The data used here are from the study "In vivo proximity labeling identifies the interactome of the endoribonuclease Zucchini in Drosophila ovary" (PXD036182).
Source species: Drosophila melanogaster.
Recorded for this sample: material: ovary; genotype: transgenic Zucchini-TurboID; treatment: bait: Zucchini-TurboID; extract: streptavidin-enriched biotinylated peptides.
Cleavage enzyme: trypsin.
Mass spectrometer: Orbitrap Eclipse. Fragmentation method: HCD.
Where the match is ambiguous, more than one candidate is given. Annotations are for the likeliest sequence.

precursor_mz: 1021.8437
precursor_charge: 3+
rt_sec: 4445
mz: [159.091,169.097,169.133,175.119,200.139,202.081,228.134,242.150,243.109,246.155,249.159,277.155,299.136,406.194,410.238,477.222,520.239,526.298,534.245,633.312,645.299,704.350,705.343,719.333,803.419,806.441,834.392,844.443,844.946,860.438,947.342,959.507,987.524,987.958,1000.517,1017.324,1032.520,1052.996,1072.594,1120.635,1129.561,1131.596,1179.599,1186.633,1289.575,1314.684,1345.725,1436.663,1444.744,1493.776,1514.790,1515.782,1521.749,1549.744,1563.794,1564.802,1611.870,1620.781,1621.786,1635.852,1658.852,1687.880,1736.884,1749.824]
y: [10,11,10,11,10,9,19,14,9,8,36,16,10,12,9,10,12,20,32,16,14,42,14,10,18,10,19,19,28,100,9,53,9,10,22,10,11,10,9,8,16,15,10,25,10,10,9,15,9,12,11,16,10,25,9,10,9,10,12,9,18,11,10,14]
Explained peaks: y9 at 860.438, y10 at 959.507, y7 at 704.350, internal YI-CO at 249.159, y5 at 534.245, b12 at 1549.744, y12 at 1186.633, b8 at 1000.517, b2 at 228.134, y8 at 803.419, internal YI at 277.155, b9 at 1129.561, y6 at 633.312, b11 at 1436.663, b10^2+ at 645.299, b14 at 1749.824, b13 isotope at 1621.786, internal YIE at 406.194, y1 at 175.119, a2 at 200.139, y13 at 1314.684, b13 at 1620.781, b16-NH3^2+ at 987.958, a12 at 1521.749, y4 at 477.222, y11 at 1072.594, internal QN at 243.109
Proposed sequence: NLDPQRYIEC[Carbamidomethyl]FIAEQNLVGVAVGAAC[Carbamidomethyl]R (firm)
PTMs: carbamidomethylation on C10 and carbamidomethylation on C26
Molecular formula: C132H211N39O41S2
Monoisotopic mass: 3062.5066 Da
Precursor error: +0.9 ppm
Intensity explained: 57%
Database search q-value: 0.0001
Measured neutral mass: 3062.509 Da